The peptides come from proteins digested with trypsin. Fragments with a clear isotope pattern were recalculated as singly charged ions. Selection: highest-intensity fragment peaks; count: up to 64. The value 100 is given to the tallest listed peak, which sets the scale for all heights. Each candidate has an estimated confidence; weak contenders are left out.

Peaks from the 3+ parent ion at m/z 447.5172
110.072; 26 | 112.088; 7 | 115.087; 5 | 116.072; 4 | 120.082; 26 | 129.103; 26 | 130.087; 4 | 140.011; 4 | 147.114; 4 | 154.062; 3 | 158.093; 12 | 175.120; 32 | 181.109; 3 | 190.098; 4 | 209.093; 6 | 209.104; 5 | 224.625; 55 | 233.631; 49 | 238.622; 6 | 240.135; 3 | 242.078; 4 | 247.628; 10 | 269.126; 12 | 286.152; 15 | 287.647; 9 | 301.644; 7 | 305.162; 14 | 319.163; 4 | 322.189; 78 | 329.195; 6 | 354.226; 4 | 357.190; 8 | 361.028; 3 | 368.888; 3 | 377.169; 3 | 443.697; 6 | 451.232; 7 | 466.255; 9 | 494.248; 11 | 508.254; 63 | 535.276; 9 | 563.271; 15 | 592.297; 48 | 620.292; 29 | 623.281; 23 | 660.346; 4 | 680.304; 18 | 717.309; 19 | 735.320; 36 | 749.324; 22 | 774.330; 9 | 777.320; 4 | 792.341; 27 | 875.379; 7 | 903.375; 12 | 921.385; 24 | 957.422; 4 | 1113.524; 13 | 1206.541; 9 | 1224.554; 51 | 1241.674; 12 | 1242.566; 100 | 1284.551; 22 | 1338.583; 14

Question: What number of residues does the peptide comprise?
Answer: The peptide is 11 residues long.

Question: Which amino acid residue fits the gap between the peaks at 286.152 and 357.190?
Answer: Peak-to-peak difference 71.038; matches alanine (A), residue mass 71.037.

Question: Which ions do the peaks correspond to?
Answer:
- 175.12: y1
- 322.19: y2
- 451.23: y3
- 508.25: y4
- 623.28: y5
- 680.30: y6
- 286.15: b2
- 357.19: b3
- 494.25: b4
- 247.63: b4^2
- 158.09: y1-NH3
- 305.16: y2-NH3
- 749.32: y7-H3PO4
- 443.70: y8-H3PO4^2
- 957.42: y9-H3PO4
- 1113.52: y10-H3PO4
- 269.13: b2-NH3
- 238.62: b4-H2O^2
- 563.27: b5-H3PO4
- 620.29: b6-H3PO4
- 735.32: b7-H3PO4
- 792.34: b8-H3PO4
- 921.39: b9-H3PO4
- 329.20: a3
- 466.26: a4
- 181.11: internal AH-CO
- 209.10: internal AH
- 110.07: Imm-H
- 112.09: Imm-R-NH3
- 120.08: Imm-F

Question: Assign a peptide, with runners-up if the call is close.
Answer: ERAHS(ph)GDGEFR
ID confidence: 99%